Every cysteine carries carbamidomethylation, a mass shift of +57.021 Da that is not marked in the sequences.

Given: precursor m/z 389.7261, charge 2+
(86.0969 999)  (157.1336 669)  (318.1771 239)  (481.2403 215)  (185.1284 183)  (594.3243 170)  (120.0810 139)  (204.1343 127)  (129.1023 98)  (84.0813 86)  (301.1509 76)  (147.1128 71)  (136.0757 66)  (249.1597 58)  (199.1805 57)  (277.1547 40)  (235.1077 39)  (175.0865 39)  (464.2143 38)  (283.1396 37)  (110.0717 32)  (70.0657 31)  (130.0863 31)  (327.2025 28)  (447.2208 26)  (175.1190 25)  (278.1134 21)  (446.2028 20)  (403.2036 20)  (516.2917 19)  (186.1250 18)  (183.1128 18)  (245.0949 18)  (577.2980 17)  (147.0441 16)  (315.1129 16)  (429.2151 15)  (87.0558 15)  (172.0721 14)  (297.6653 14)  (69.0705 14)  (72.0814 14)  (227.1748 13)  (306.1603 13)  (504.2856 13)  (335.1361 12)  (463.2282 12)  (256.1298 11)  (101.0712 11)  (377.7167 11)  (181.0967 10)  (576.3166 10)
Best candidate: ALIYNGK - confident
Calculated monoisotopic mass: 777.4385 Da | Precursor error: -1.1 ppm | Explained intensity: 84% | Bond coverage: 5 of 6 | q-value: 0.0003 | Protein: 2-dehydro-3-deoxygluconokinase (PBR_1316, D8DWR0) | Protein's organism: Segatella baroniae | Precursor neutral mass: 777.438 Da | Residues whose order the peaks leave open: A1-L2
Explained peaks:
147.1128 y1
204.1343 y2
318.1771 y3
481.2403 y4
594.3243 y5
297.6653 y5++
185.1284 b2
129.1023 y1-H2O
130.0863 y1-NH3
186.1250 y2-H2O
301.1509 y3-NH3
463.2282 y4-H2O
464.2143 y4-NH3
577.2980 y5-NH3
157.1336 a2
172.0721 internal-NG
199.1805 internal-LI-CO
227.1748 internal-LI
249.1597 internal-IY-CO
277.1547 internal-IY
278.1134 internal-YN
335.1361 internal-YNG
84.0813 Imm-K-NH3
86.0969 Imm-L/I
87.0558 Imm-N
136.0757 Imm-Y

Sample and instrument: The sample originates from Segatella baroniae B14. Recorded for this sample: strain: B14; material: cells; medium: M2-B. The protein sample was treated with trypsin for digestion. Acquired on Q Exactive HF with HCD.